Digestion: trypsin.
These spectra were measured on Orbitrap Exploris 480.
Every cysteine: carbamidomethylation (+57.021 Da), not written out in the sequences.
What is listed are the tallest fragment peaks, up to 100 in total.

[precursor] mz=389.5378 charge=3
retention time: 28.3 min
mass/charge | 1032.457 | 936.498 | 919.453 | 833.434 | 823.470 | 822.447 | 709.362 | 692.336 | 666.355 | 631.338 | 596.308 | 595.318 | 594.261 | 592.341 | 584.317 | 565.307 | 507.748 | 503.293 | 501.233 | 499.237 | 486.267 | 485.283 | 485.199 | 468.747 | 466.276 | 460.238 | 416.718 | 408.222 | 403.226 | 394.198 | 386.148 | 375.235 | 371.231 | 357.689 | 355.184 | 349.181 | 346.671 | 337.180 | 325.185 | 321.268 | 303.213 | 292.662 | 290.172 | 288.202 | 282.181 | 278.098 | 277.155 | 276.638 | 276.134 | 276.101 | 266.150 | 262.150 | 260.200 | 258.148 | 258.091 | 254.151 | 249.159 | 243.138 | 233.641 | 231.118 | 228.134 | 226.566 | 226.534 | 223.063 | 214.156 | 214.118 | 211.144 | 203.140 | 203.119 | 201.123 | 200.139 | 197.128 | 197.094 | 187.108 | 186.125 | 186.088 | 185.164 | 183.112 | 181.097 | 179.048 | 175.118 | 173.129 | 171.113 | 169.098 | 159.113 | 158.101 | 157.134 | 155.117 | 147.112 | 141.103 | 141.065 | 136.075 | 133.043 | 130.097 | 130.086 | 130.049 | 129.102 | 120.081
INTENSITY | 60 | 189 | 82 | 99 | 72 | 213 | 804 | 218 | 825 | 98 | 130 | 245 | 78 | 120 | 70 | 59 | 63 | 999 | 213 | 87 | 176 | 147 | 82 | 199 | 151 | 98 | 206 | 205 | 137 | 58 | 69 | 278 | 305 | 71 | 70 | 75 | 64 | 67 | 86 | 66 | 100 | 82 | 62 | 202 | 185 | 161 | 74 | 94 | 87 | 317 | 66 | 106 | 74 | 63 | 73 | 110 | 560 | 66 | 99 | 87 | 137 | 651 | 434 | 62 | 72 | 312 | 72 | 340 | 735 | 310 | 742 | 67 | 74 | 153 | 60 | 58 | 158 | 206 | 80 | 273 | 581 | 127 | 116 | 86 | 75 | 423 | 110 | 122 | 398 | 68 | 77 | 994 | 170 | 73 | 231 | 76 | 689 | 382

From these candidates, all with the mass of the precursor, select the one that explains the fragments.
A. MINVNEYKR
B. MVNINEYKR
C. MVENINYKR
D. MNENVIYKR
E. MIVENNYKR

MVNINEYKR, labeled B. The b and y ion matches total 7 for A, 10 for B, 7 for C, 4 for D and 4 for E.

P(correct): 99%
Matched peaks: 136.075 -> imm Y; 709.362 -> y5; 203.119 -> a2; 175.118 -> y1; 595.318 -> y4; 692.336 -> y5-NH3; 822.447 -> y6; 468.747 -> y7^2; 466.276 -> y3; 303.213 -> y2; 233.641 -> y3^2; 460.238 -> y7-NH3^2; 231.118 -> b2; 919.453 -> y7-NH3; 355.184 -> y5^2; 346.671 -> y5-NH3^2